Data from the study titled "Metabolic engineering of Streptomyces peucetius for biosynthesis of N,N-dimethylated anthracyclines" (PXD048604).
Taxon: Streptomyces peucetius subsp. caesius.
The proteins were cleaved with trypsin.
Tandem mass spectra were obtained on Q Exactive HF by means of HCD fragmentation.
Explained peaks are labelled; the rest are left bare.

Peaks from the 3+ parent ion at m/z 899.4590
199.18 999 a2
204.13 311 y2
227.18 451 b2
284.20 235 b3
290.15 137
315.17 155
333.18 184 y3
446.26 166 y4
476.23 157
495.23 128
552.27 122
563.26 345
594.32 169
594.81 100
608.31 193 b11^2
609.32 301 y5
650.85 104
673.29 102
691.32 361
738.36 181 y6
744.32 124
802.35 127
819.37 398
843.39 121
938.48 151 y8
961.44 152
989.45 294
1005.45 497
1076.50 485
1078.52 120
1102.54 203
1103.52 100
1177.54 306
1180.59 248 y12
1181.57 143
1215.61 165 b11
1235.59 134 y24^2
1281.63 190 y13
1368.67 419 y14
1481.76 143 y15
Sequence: ILGFDEKAFGHISTGGGASLEYLEGK (prob. 90%)
Mods: none
Elemental formula: C122H186N30O39
Calculated monoisotopic mass: 2695.3493 Da
Mass error: +2.2 ppm
Explained intensity: 47%
Residues whose order the peaks leave open: F4-H11, G15-A18, S19-L20, G25-K26